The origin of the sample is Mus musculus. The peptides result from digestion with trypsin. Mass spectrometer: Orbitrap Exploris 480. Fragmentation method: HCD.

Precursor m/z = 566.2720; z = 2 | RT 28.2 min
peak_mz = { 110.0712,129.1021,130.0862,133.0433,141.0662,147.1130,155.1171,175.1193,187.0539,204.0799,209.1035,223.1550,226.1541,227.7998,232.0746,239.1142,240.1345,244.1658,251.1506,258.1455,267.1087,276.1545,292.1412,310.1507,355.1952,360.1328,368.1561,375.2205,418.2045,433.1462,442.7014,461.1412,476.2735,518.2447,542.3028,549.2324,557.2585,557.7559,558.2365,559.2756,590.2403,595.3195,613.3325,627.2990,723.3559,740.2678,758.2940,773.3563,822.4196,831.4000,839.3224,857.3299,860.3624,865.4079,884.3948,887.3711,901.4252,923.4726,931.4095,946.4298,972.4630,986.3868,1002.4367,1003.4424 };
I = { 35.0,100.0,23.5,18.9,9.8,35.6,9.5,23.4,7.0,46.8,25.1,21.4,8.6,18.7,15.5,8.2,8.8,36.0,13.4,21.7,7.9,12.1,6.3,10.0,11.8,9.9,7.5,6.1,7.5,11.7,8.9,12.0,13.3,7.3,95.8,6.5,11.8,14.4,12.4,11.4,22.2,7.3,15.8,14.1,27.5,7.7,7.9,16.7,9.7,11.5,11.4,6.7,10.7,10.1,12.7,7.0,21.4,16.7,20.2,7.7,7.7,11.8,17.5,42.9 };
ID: KGDSSDPAAQR (strong, 95%)
Cleavages seen: 5 of 10 | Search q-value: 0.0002 | Species: Mus musculus | Precursor neutral mass: 1130.529 Da
Peak assignments:
175.12,y1
240.13,PAA internal
542.30,y5
557.26,p-H2O++
557.76,p-NH3++
590.24,b6
831.40,y8
946.43,y9
1003.44,y10
Another precursor seems to contribute: C(cam)AQC(cam)HTVEK [z=2] - y1 147.11, b2 232.07, y2 276.15, b3 360.13, y4 476.27, y5 613.33, y6 773.36, y7 901.43, y8 972.46, b8 986.39